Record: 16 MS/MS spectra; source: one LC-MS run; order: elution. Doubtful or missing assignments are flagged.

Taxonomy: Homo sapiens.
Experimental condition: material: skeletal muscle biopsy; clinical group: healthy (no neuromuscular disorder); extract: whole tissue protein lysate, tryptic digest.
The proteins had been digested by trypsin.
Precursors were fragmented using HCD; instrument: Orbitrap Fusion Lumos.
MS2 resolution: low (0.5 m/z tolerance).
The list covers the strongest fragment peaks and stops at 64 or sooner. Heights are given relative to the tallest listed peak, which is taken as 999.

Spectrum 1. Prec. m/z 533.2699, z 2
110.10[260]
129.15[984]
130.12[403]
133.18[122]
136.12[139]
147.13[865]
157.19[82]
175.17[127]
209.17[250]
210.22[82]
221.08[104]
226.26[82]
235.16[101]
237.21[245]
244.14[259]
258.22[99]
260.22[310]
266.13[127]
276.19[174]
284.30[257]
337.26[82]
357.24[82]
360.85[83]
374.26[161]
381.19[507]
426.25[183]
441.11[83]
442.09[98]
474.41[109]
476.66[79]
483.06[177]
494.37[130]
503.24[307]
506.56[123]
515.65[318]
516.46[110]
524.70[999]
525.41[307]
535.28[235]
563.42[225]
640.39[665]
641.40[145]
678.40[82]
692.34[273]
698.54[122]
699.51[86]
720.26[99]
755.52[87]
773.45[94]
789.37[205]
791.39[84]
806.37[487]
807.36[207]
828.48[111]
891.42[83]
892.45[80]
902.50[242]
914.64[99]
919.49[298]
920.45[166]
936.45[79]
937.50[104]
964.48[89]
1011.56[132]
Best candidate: TD[-18.0106]LNHENLK
Match probability: 75%
Close rivals: T[-18.0106]DLNHENLK (confidence 10%); another sequence or form (confidence 15%)
Too few site-determining ions to place the modification firmly.
Peaks accounted for, taking the likeliest candidate: 147.13: y1 +K | 260.22: y2 +L | 374.26: y3 +N | 503.24: y4 +E | 640.39: y5 +H | 964.48: y8 +D[-18.0106]LN | 426.25: b4 | 563.42: b5 +H | 692.34: b6 +E | 806.37: b7 +N | 919.49: b8 +L | 129.15: y1-H2O | 357.24: y3-NH3 | 789.37: b7-NH3 | 902.50: b8-NH3 | 535.28: a5 | 891.42: a8 | 524.70: precursor-H2O 2+ | 110.10: immonium H | 641.40: y5 isotope | 807.36: b7 isotope | 920.45: b8 isotope

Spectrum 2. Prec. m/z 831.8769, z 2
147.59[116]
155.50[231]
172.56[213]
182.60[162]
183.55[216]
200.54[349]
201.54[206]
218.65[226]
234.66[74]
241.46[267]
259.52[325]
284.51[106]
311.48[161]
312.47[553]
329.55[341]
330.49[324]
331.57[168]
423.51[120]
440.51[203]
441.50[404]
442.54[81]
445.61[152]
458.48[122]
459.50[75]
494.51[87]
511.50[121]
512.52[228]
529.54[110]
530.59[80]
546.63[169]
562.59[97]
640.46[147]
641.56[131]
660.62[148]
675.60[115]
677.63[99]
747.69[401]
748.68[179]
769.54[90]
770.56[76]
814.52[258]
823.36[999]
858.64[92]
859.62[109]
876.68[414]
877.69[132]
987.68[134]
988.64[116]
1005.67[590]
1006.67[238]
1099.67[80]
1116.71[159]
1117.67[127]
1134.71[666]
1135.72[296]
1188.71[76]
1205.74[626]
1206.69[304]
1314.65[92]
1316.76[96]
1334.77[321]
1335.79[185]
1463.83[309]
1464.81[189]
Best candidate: QAEEAEEQ[+0.9840]SNTNLAK
Match probability: 75%
Close rivals: QAEEAEEQSN[+0.9840]TNLAK (confidence 20%)
Too few site-determining ions to place the modification firmly.
Peaks accounted for, taking the likeliest candidate: 445.61: y4 | 546.63: y5 +T | 660.62: y6 +N | 747.69: y7 +S | 876.68: y8 +Q[+0.9840] | 1005.67: y9 +E | 1134.71: y10 +E | 1205.74: y11 +A | 1334.77: y12 +E | 1463.83: y13 +E | 458.48: b4 | 858.64: y8-H2O | 859.62: y8-NH3 | 987.68: y9-H2O | 1116.71: y10-H2O | 1188.71: y11-NH3 | 1316.76: y12-H2O | 440.51: b4-H2O | 511.50: b5-H2O | 512.52: b5-NH3 | 640.46: b6-H2O | 769.54: b7-H2O | 1099.67: b10-H2O | 1314.65: b12-H2O | 529.54: y5-NH3 or b5 | 823.36: precursor-H2O 2+ | 748.68: y7 isotope | 877.69: y8 isotope | 1006.67: y9 isotope | 1135.72: y10 isotope | 1206.69: y11 isotope | 1335.79: y12 isotope | 1464.81: y13 isotope

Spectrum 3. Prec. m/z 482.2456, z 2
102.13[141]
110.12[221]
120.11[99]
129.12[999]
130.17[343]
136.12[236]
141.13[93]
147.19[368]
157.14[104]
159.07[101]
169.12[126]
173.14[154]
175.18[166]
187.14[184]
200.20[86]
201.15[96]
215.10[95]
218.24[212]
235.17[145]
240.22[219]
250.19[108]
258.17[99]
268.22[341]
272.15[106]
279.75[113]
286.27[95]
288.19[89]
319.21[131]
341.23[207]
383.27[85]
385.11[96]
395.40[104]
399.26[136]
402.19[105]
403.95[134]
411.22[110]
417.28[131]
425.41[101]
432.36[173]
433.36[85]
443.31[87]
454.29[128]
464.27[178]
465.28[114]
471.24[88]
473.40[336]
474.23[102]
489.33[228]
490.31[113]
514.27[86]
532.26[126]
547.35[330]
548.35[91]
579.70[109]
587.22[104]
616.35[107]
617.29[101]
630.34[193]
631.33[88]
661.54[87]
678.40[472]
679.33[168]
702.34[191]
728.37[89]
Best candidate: [+27.9949]-EKMDLTAK
Match probability: 90%
Elemental formula: C40H70N10O15S
Precursor mass error: +2.5 ppm
Explained intensity: 45%
Bond coverage: 7 of 7
Peaks accounted for: 147.19: y1 +K | 218.24: y2 +A | 319.21: y3 +T | 432.36: y4 +L | 547.35: y5 +D | 678.40: y6 +M | 403.95: y7 2+ +K | 286.27: b2 +[+27.9949]-EK | 417.28: b3 +M | 532.26: b4 +D | 129.12: y1-H2O | 200.20: y2-H2O | 201.15: y2-NH3 | 268.22: b2-H2O | 399.26: b3-H2O | 514.27: b4-H2O | 728.37: b6-H2O | 258.17: a2 | 473.40: precursor-H2O 2+ | 548.35: y5 isotope | 679.33: y6 isotope

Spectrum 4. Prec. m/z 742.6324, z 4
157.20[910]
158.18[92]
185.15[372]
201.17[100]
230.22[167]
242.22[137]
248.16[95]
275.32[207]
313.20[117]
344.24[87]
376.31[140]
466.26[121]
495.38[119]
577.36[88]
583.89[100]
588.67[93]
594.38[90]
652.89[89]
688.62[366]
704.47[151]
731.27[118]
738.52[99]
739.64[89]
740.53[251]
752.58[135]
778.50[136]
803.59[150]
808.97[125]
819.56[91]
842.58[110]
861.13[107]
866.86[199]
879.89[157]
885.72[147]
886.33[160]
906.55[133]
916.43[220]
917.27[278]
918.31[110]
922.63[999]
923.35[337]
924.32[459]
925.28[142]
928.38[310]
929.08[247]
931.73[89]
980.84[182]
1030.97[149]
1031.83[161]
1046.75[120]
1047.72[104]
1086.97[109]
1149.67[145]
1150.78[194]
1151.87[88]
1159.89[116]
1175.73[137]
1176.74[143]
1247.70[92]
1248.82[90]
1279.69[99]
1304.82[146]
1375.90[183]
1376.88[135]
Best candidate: KALQEAHQQTLDDLQAEEDKVNTLTK at M+1
Match probability: 85%
Close rivals: another sequence or form (confidence 15%)
Elemental formula: C125H208N36O47
Explained intensity: 30%
Bond coverage: 10 of 25
Peaks accounted for: 248.16: y2 +TK | 803.59: y7 | 1176.74: y10 +EED | 1247.70: y11 +A | 688.62: y12 2+ +Q | 916.43: y16 2+ | 1030.97: y18 2+ +QT | 885.72: y23 3+ | 923.35: y24 3+ +L | 313.20: b3 +KAL | 157.20: b3 2+ | 778.50: b7 | 906.55: b8 +Q | 230.22: y2-H2O | 344.24: y3-NH3 | 1375.90: y12 or y24-NH3 2+

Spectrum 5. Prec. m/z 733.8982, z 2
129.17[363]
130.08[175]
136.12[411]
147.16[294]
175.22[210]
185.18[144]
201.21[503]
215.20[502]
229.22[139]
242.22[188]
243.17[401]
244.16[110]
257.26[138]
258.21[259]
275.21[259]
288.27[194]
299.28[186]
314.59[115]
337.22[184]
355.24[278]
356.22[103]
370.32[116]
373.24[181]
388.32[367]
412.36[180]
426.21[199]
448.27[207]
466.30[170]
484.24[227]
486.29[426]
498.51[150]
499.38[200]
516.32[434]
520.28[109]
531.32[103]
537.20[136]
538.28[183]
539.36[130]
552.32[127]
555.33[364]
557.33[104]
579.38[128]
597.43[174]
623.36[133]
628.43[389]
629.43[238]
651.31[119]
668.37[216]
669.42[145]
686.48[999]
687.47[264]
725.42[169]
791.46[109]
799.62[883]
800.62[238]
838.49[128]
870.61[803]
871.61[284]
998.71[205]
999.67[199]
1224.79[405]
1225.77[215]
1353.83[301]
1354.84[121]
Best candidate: IED[-18.0106]EQALGIQLQK
Match probability: 60%
Close rivals: IEDE[-18.0106]QALGIQLQK (confidence 25%)
Too few site-determining ions to place the modification firmly.
Peaks accounted for, taking the likeliest candidate: 147.16: y1 +K | 275.21: y2 +Q | 388.32: y3 +L | 516.32: y4 +Q | 629.43: y5 +I | 686.48: y6 +G | 799.62: y7 +L | 870.61: y8 +A | 998.71: y9 +Q | 1224.79: y11 +D[-18.0106]E | 1353.83: y12 +E | 243.17: b2 +IE | 597.43: b5 +D[-18.0106]EQ | 668.37: b6 +A | 838.49: b8 +LG | 129.17: y1-H2O | 257.26: y2-H2O | 258.21: y2-NH3 | 370.32: y3-H2O | 499.38: y4-NH3 | 579.38: b5-H2O | 651.31: b6-NH3 | 215.20: a2 | 687.47: y6 isotope | 800.62: y7 isotope | 871.61: y8 isotope | 1225.77: y11 isotope | 1354.84: y12 isotope

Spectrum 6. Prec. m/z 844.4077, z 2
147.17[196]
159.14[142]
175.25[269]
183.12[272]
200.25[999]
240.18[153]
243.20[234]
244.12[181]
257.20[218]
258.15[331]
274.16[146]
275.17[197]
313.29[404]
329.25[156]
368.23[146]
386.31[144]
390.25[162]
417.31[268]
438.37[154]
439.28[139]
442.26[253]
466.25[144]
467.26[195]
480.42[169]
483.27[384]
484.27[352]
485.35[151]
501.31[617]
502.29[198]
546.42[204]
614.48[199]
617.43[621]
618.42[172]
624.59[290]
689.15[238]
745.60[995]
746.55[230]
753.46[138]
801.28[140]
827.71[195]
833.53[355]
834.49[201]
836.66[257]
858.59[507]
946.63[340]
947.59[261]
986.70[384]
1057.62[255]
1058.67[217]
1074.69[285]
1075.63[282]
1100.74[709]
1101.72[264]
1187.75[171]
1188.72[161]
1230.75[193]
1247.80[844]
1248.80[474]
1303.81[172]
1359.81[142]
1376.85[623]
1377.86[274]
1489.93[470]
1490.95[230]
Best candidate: [+27.9949]-NDQDIQLSEHFSVK
Match probability: 80%
Close rivals: another sequence or form (confidence 20%)
Peaks accounted for: 147.17: y1 +K | 480.42: y4 +FSV | 617.43: y5 +H | 833.53: y7 +SE | 417.31: y7 2+ | 946.63: y8 +L | 1074.69: y9 +Q | 1187.75: y10 +I | 258.15: b2 +[+27.9949]-ND | 386.31: b3 +Q | 501.31: b4 +D | 614.48: b5 +I | 1057.62: y9-NH3 | 240.18: b2-H2O | 368.23: b3-H2O | 483.27: b4-H2O | 502.29: b4 isotope | 618.42: y5 isotope | 834.49: y7 isotope | 947.59: y8 isotope | 1058.67: y9-NH3 isotope | 1188.72: y10 isotope

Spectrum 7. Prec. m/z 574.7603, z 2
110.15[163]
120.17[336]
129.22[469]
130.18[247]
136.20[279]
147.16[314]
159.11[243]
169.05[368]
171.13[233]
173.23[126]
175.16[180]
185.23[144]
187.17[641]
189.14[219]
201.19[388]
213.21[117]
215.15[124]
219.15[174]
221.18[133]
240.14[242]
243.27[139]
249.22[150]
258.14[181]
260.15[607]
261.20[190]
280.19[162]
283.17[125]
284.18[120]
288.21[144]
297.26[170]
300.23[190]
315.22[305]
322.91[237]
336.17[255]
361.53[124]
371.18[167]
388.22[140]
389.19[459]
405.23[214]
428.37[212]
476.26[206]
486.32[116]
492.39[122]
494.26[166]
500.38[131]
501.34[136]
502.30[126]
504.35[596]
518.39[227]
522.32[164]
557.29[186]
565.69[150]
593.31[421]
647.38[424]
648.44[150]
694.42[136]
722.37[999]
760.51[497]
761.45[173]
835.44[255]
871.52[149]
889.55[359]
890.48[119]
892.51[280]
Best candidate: [+27.9949]-C[+57.0215]AELEEELK
Match probability: 90%
Elemental formula: C47H77N11O20S
Precursor mass error: -0.6 ppm
Explained intensity: 30%
Bond coverage: 6 of 8
Peaks accounted for: 147.16: y1 +K | 518.39: y4 +EEL | 647.38: y5 +E | 760.51: y6 +L | 889.55: y7 +E | 189.14: b1 +[+27.9949]-C[+57.0215] | 260.15: b2 +A | 389.19: b3 +E | 129.22: y1-H2O | 243.27: y2-NH3 | 500.38: y4-H2O | 501.34: y4-NH3 | 371.18: b3-H2O | 565.69: precursor-H2O 2+ | 648.44: y5 isotope | 761.45: y6 isotope | 890.48: y7 isotope

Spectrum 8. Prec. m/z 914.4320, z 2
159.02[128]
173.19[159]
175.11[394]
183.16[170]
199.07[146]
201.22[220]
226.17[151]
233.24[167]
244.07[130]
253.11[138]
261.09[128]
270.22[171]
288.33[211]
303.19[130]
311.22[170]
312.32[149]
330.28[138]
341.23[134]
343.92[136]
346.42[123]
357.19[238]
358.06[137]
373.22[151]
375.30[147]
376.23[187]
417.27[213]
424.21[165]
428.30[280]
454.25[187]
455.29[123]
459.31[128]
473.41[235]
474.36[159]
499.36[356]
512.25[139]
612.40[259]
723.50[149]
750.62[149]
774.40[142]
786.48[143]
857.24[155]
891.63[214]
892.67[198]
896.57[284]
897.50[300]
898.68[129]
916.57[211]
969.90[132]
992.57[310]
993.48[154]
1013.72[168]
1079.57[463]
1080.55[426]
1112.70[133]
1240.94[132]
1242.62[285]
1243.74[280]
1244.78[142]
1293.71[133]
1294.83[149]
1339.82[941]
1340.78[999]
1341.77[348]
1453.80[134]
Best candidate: ISSSNPYSTVT[+27.9949]MDELR
Match probability: 75%
Close rivals: ISSSNPYST[+27.9949]VTMDELR (confidence 10%); another sequence or form (confidence 15%)
Too few site-determining ions to place the modification firmly.
Peaks accounted for, taking the likeliest candidate: 175.11: y1 +R | 417.27: y3 +EL | 891.63: y7 | 992.57: y8 +T | 1079.57: y9 +S | 1242.62: y10 +Y | 1339.82: y11 +P | 1453.80: y12 +N | 201.22: b2 +IS | 375.30: b4 +SS | 774.40: y6-H2O | 183.16: b2-H2O | 357.19: b4-H2O | 173.19: a2 | 270.22: b3-H2O or y2-H2O | 288.33: y2 or b3 | 993.48: y8 isotope | 1243.74: y10 isotope

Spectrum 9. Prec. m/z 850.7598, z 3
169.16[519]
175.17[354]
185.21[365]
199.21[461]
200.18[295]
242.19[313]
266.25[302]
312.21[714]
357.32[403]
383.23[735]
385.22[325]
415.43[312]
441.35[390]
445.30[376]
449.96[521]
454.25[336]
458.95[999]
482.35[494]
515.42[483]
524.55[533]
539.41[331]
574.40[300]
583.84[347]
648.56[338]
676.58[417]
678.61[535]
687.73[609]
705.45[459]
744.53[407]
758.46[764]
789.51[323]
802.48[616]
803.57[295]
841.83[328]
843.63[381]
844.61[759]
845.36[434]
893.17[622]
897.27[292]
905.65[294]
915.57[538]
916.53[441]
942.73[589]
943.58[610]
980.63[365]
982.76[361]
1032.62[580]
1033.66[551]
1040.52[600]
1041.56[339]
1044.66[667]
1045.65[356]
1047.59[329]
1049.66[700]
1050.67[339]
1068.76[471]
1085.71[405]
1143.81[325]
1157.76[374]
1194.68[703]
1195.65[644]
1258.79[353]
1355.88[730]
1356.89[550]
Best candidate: not identified

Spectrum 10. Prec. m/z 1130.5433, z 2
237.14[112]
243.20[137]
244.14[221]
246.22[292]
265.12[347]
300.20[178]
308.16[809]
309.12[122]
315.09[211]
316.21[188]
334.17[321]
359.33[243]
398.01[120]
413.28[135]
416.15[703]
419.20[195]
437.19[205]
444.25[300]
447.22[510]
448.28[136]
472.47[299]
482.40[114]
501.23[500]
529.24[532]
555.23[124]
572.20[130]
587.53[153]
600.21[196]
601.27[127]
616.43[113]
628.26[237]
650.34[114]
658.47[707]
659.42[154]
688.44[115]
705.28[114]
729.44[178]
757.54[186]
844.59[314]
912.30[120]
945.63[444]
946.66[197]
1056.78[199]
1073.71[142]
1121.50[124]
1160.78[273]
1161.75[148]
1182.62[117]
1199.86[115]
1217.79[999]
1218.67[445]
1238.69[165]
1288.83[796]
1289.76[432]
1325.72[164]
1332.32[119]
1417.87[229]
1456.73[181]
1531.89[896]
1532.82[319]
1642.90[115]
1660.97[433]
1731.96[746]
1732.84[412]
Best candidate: YTC[+47.9847]LAENEAGSQTSVGELIVK
Match probability: 90%
Elemental formula: C94H154N24O38S
Precursor mass error: +6.4 ppm
Explained intensity: 65%
Bond coverage: 17 of 20
Peaks accounted for: 246.22: y2 +VK | 359.33: y3 +I | 472.47: y4 +L | 658.47: y6 +GE | 757.54: y7 +V | 844.59: y8 +S | 945.63: y9 +T | 1073.71: y10 +Q | 1160.78: y11 +S | 1217.79: y12 +G | 1288.83: y13 +A | 1417.87: y14 +E | 1531.89: y15 +N | 1660.97: y16 +E | 1731.96: y17 +A | 265.12: b2 +YT | 416.15: b3 +C[+47.9847] | 529.24: b4 +L | 600.21: b5 +A | 729.44: b6 +E | 1642.90: y16-H2O | 237.14: a2 | 501.23: a4 | 1121.50: precursor-H2O 2+ | 659.42: y6 isotope | 946.66: y9 isotope | 1161.75: y11 isotope | 1218.67: y12 isotope | 1289.76: y13 isotope | 1532.82: y15 isotope | 1732.84: y17 isotope

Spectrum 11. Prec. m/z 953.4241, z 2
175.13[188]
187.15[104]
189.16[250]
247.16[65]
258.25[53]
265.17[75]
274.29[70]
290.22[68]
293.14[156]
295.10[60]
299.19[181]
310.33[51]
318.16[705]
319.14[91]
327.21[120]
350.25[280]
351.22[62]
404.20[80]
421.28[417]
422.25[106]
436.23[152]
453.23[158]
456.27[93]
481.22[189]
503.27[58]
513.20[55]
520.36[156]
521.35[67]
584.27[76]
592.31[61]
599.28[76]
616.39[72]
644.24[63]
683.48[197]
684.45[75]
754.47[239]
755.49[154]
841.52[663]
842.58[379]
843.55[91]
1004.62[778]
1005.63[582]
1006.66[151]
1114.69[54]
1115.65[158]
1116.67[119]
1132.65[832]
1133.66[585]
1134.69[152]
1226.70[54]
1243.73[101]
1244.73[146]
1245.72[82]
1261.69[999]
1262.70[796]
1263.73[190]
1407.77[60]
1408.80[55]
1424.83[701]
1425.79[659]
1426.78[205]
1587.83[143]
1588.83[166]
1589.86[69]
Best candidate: MGEYYEQYSAYVFVR at M+1
Match probability: 65%
Close rivals: MGEYYEQ[+0.9840]YSAYVFVR (confidence 25%); another sequence or form (confidence 10%)
The 1 Da shift has two readings: isotope or deamidation.
Peaks accounted for, taking the likeliest candidate: 175.13: y1 +R | 274.29: y2 +V | 421.28: y3 +F | 520.36: y4 +V | 683.48: y5 +Y | 754.47: y6 +A | 841.52: y7 +S | 1004.62: y8 +Y | 1132.65: y9 +Q | 1261.69: y10 +E | 1424.83: y11 +Y | 1587.83: y12 +Y | 189.16: b2 +MG | 318.16: b3 +E | 481.22: b4 +Y | 644.24: b5 +Y | 404.20: y3-NH3 | 1114.69: y9-H2O | 1115.65: y9-NH3 | 1243.73: y10-H2O | 1244.73: y10-NH3 | 1407.77: y11-NH3 | 290.22: a3 | 453.23: a4 | 616.39: a5 | 422.25: y3 isotope | 521.35: y4 isotope | 684.45: y5 isotope | 842.58: y7 isotope | 1005.63: y8 isotope | 1116.67: y9-NH3 isotope | 1133.66: y9 isotope | 1245.72: y10-NH3 isotope | 1262.70: y10 isotope | 1408.80: y11-NH3 isotope | 1425.79: y11 isotope | 1588.83: y12 isotope

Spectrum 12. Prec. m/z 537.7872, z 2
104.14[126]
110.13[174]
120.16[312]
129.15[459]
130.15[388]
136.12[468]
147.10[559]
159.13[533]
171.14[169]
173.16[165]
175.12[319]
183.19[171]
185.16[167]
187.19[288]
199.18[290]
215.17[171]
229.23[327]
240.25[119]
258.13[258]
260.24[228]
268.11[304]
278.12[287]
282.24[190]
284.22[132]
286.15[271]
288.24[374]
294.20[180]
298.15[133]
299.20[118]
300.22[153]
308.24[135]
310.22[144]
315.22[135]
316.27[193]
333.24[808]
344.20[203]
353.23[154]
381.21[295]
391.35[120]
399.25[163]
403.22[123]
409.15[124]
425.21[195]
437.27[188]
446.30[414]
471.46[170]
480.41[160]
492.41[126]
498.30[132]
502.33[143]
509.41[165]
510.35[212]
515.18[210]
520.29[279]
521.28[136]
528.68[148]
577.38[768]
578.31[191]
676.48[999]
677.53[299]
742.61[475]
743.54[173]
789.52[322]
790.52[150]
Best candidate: D[-18.0106]TSLVMLWK
Match probability: 45%
Close rivals: DT[-18.0106]SLVMLWK (confidence 35%); DTS[-18.0106]LVMLWK (confidence 10%)
Too few site-determining ions to place the modification firmly.
Peaks accounted for, taking the likeliest candidate: 147.10: y1 +K | 333.24: y2 +W | 446.30: y3 +L | 577.38: y4 +M | 676.48: y5 +V | 789.52: y6 +L | 199.18: b2 +D[-18.0106]T | 286.15: b3 +S | 399.25: b4 +L | 498.30: b5 +V | 129.15: y1-H2O | 315.22: y2-H2O | 268.11: b3-H2O | 381.21: b4-H2O | 171.14: a2 | 258.13: a3 | 104.14: immonium M | 159.13: immonium W | 578.31: y4 isotope | 677.53: y5 isotope | 790.52: y6 isotope

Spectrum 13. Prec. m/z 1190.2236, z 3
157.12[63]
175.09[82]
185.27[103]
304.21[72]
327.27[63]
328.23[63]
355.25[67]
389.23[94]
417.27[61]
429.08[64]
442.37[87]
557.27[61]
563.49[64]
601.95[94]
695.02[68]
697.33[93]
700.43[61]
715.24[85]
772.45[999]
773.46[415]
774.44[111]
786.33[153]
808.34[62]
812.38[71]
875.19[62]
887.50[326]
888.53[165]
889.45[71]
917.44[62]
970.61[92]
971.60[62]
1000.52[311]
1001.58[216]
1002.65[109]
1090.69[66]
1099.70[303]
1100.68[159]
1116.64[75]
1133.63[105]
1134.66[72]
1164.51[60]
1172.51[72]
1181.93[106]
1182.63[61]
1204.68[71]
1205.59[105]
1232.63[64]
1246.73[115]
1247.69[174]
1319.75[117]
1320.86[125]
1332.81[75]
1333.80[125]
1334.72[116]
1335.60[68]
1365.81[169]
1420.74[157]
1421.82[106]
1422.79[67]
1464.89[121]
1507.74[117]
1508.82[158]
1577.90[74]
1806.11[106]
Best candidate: not identified

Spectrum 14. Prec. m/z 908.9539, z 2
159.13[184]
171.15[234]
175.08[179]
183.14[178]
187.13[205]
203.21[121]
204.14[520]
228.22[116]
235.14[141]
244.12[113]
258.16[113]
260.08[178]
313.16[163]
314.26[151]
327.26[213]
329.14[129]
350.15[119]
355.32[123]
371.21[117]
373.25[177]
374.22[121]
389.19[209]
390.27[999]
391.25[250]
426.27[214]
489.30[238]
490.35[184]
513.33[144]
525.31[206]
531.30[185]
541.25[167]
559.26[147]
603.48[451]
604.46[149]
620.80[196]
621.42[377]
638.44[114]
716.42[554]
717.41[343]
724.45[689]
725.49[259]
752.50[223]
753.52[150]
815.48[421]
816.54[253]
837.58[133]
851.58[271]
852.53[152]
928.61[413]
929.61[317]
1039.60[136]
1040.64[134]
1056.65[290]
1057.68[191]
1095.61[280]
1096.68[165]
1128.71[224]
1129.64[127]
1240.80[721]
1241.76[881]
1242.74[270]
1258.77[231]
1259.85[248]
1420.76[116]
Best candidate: GLSDGEWQQVLNVWGK at M+1
Match probability: 50%
Close rivals: GLSDGEWQ[+0.9840]QVLNVWGK (confidence 20%); GLSDGEWQQ[+0.9840]VLNVWGK (confidence 20%)
Peaks accounted for, taking the likeliest candidate: 204.14: y2 +GK | 390.27: y3 +W | 489.30: y4 +V | 603.48: y5 +N | 716.42: y6 +L | 815.48: y7 +V | 171.15: b2 +GL | 258.16: b3 +S | 559.26: b6 +DGE | 187.13: y2-NH3 | 541.25: b6-H2O | 531.30: a6 | 373.25: b4 or y3-NH3 | 159.13: immonium W | 391.25: y3 isotope | 604.46: y5 isotope | 816.54: y7 isotope

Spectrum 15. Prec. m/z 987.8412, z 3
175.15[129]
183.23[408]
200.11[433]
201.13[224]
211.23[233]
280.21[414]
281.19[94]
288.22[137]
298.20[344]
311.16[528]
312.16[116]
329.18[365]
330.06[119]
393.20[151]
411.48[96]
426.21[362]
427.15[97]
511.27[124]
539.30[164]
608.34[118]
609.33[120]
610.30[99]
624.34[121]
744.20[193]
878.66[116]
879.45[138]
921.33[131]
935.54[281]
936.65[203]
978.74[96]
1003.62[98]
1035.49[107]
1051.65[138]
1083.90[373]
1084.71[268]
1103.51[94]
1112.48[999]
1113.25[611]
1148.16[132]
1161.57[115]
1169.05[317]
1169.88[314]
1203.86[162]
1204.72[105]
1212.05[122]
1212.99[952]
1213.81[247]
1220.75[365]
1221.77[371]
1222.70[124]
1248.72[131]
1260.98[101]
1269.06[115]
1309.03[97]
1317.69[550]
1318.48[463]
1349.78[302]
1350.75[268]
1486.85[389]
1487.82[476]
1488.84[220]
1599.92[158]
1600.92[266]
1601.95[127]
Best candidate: [+27.9949]-DGQPLSLGPNIEIIHEGLDYYALHIR
Match probability: 85%
Close rivals: another sequence or form (confidence 15%)
Elemental formula: C134H205N35O41
Precursor mass error: -0.5 ppm
Explained intensity: 50%
Bond coverage: 15 of 25
Peaks accounted for: 175.15: y1 +R | 288.22: y2 +I | 935.54: y7 | 1220.75: y10 +GLD | 1349.78: y11 +E | 1486.85: y12 +H | 744.20: y12 2+ | 1599.92: y13 +I | 1035.49: y17 2+ | 1083.90: y18 2+ +P | 1112.48: y19 2+ +G | 1169.05: y20 2+ +L | 1317.69: y23 2+ +PLS | 878.66: y23 3+ | 329.18: b3 +[+27.9949]-DGQ | 426.21: b4 +P | 539.30: b5 +L | 1212.99: b22 2+ | 311.16: b3-H2O | 608.34: b6-H2O | 609.33: b6-NH3 or y5 | 921.33: y24 3+ or y15 2+ | 1269.06: y22 2+ or b23 2+ | 427.15: b4 isotope | 936.65: y7 isotope | 1350.75: y11 isotope

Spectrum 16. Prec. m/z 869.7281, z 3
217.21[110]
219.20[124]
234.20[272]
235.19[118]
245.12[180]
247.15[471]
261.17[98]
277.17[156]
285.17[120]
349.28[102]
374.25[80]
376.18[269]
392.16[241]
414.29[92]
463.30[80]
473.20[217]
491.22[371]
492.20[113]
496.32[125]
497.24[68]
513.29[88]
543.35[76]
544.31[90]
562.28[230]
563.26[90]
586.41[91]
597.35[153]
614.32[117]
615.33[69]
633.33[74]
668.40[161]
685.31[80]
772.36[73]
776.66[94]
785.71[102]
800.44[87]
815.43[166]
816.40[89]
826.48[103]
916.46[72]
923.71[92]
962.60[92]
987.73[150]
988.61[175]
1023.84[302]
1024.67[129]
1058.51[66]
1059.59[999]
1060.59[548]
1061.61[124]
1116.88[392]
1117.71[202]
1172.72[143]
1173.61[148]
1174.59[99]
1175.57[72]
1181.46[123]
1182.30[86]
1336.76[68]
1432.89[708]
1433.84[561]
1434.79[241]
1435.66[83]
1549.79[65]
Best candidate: [+27.9949]-AFEDAAEEFHPYIPFFATFDSK
Match probability: 80%
Close rivals: another sequence or form (confidence 20%)
Peaks accounted for: 234.20: y2 +SK | 349.28: y3 +D | 496.32: y4 +F | 597.35: y5 +T | 668.40: y6 +A | 815.43: y7 +F | 962.60: y8 +F | 1059.59: y9 +P | 1172.72: y10 +I | 1432.89: y12 +PY | 785.71: y13 2+ +H | 923.71: y15 2+ +EF | 1023.84: y17 2+ +AE | 1116.88: y19 2+ +DA | 1181.46: y20 2+ +E | 247.15: b2 +[+27.9949]-AF | 376.18: b3 +E | 491.22: b4 +D | 562.28: b5 +A | 633.33: b6 +A | 1175.57: b10 | 217.21: y2-NH3 | 776.66: y13-H2O 2+ | 473.20: b4-H2O | 544.31: b5-H2O | 219.20: a2 | 492.20: b4 isotope | 563.26: b5 isotope | 816.40: y7 isotope | 1060.59: y9 isotope | 1433.84: y12 isotope